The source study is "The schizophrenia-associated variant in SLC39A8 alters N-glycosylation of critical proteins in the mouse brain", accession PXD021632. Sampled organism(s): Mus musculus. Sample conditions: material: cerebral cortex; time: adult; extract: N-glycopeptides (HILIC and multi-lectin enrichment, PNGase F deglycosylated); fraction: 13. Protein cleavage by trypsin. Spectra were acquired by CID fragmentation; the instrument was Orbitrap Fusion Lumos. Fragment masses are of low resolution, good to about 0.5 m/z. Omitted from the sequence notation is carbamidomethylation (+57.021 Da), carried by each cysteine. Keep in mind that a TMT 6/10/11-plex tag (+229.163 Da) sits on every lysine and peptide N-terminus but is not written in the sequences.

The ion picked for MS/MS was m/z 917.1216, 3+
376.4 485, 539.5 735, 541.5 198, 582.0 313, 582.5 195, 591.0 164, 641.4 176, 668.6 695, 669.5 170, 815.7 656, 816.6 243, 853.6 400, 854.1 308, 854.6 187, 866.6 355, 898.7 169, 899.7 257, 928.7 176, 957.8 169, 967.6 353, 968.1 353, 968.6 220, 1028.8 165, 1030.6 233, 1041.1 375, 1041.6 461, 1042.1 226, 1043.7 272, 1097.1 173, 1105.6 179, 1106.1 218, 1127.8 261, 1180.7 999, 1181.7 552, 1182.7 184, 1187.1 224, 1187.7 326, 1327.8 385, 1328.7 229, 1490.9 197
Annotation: [(1180.7, "b8"), (539.5, "y2"), (668.6, "y3"), (815.7, "y4"), (1181.7, "b8 isotope"), (376.4, "y1"), (853.6, "b12++"), (1327.8, "b9"), (1041.1, "b15++"), (866.6, "b5"), (967.6, "b14++"), (1043.7, "y6"), (816.6, "y4 isotope"), (1328.7, "b9 isotope"), (1187.1, "b17++"), (541.5, "b7++"), (1490.9, "b10"), (1105.6, "b16++"), (928.7, "y5"), (669.5, "y3 isotope"), (591.0, "b8++")]
Suggested sequence: N[Deamidated]CTFINTVFYNTDLFEYK isolated at M+1, 80%; else N[Deamidated]CTFINTVFYN[Deamidated]TDLFEYK, 5%
The extra dalton could be deamidation or an isotope peak.
Protein: Synaptic vesicle glycoprotein 2A (Sv2a, Q9JIS5)
Species: Mus musculus